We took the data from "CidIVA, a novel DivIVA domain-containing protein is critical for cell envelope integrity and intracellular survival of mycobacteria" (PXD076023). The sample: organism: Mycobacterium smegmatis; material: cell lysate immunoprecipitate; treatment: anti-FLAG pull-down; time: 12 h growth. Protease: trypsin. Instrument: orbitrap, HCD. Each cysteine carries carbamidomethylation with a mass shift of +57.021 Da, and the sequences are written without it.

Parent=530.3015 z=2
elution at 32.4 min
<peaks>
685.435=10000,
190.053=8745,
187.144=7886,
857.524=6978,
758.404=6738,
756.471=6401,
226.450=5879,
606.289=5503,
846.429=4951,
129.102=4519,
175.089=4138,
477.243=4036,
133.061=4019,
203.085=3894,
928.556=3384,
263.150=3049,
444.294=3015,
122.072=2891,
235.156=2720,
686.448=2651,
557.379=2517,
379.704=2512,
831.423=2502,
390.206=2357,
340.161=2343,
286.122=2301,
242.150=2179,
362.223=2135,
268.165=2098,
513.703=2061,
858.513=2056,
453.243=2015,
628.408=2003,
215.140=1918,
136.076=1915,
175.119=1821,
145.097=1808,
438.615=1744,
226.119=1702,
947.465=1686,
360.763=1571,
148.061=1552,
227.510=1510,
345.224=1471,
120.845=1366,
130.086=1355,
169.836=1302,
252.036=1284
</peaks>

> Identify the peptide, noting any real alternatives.
MATAGAIVGLR 99%

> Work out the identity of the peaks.
  175.089 a(2)
  175.119 y(1)
  203.085 b(2)
  242.150 int(GAI)
  286.122 b(3)-H2O
  345.224 y(3)
  444.294 y(4)
  557.379 y(5)
  628.408 y(6)
  685.435 y(7)
  756.471 y(8)
  857.524 y(9)
  928.556 y(10)

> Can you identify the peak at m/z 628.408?
Ion: y(6). m/z: 628.408. Corresponds to the last 6 residues (AIVGLR), charge 1+.